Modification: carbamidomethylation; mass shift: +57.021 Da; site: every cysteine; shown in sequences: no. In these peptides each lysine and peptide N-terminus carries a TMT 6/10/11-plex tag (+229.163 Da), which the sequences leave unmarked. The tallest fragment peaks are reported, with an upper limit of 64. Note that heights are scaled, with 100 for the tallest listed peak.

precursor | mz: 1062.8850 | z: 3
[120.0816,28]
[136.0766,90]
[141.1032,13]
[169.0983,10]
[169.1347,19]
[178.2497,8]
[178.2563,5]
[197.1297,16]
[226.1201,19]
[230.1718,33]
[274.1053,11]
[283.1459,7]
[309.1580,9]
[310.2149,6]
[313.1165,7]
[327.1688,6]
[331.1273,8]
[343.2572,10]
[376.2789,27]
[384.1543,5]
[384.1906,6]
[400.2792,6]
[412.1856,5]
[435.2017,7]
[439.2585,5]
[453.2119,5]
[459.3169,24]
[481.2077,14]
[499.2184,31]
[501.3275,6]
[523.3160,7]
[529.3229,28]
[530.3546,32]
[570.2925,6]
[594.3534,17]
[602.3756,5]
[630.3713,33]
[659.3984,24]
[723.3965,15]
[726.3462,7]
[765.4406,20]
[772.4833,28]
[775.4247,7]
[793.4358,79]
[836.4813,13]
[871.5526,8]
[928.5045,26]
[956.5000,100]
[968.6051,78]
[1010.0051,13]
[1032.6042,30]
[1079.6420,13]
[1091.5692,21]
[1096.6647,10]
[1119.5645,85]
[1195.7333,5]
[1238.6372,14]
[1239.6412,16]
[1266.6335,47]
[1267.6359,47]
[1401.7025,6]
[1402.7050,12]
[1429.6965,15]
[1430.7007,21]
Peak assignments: [(956.5000, "b6"), (136.0766, "immonium Y"), (1119.5645, "b7"), (793.4358, "b5"), (968.6051, "y7-CH4SO"), (1267.6359, "b8 M+1"), (1266.6335, "b8"), (230.1718, "tag ion"), (630.3713, "b4"), (530.3546, "y3-CH4SO"), (499.2184, "PAGTGD internal"), (1032.6042, "y7"), (120.0816, "immonium F"), (772.4833, "y5-CH4SO"), (529.3229, "b3"), (376.2789, "y1"), (928.5045, "a6"), (659.3984, "y4-CH4SO"), (459.3169, "y2-CH4SO"), (1430.7007, "b9 M+1"), (1091.5692, "a7"), (765.4406, "a5"), (226.1201, "QP internal"), (169.1347, "PV-CO internal"), (594.3534, "y3"), (197.1297, "PV internal"), (1239.6412, "a8 M+1"), (1429.6965, "b9"), (723.3965, "y4"), (1238.6372, "a8"), (836.4813, "y5"), (141.1032, "PA-CO internal"), (274.1053, "TGD internal"), (169.0983, "PA internal"), (1096.6647, "y8-CH4SO"), (343.2572, "b1"), (331.1273, "GTGD internal"), (871.5526, "y6-CH4SO"), (523.3160, "y2"), (775.4247, "b5-H2O"), (327.1688, "PAGT internal"), (501.3275, "a3"), (310.2149, "PVL internal"), (400.2792, "b2"), (384.1906, "PAGTG internal"), (1401.7025, "a9"), (439.2585, "PVLE internal"), (602.3756, "a4"), (1195.7333, "y9-CH4SO")]
Proposed sequence: LGETYYYFYPAGTGDVQPVLEAM[+15.9949]K
Match probability: 99%
Modifications: oxidation on M23
Formula: C143[13C]8H222N28[15N]2O43S
Calculated monoisotopic mass: 3185.6037 Da
Matched intensity: 91%
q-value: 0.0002
Residues whose order the peaks leave open: P10-Q17, P18-V19

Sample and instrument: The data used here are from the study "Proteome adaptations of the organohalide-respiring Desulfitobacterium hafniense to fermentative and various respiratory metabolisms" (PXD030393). Sampled organism(s): Desulfitobacterium hafniense DCB-2. Sample details: strain: DCB-2; material: cells; extract: OFF-Gel peptide fraction; fraction: 01. Digested with trypsin. The fragmentation method was HCD, and the measurements were made on Orbitrap Fusion Lumos.